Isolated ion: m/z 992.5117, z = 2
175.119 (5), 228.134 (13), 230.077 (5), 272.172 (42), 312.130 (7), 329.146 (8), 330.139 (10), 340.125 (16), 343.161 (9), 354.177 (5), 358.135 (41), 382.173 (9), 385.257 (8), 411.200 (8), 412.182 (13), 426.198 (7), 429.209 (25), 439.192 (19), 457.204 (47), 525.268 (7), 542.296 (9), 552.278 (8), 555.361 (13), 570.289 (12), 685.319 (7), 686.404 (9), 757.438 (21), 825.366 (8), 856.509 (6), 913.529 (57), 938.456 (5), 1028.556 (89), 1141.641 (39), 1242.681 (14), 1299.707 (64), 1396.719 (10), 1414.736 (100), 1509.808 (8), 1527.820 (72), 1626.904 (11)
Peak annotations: y1 at 175.12, internal GAV at 228.13, b3 at 230.08, y2 at 272.17, a5 at 330.14, b5-H2O at 340.13, internal DGAV at 343.16, b5 at 358.14, y3 at 385.26, a6 at 429.21, b6-H2O at 439.19, b6 at 457.20, a7 at 542.30, b7-H2O at 552.28, y5 at 555.36, b7 at 570.29, b8 at 685.32, y6 at 686.40, y7 at 757.44, b10-H2O at 825.37, y8 at 856.51, y9 at 913.53, b11-H2O at 938.46, y10 at 1028.56, y11 at 1141.64, y12 at 1242.68, y13 at 1299.71, y14-H2O at 1396.72, y14 at 1414.74, y15-H2O at 1509.81, y15 at 1527.82
Suggested sequence: GGDGAVIDGTIN[+0.9840]GVAMGLIPR
Reliability: 0.99
Modifications: deamidation on N12; Error: -0.3 ppm; Matched intensity: 91%; Protein: NADH-quinone oxidoreductase chain 12 (nqo12, P29924); Protein's organism: Paracoccus denitrificans; Precursor neutral mass: 1983.009 Da; Order not fixed by the main ion series: G1-D3, G4-A5, G17-L18

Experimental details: Sample organism: Paracoccus denitrificans SD1. The proteins were cleaved with trypsin. Fragmentation by HCD; spectra measured on Orbitrap Exploris 480.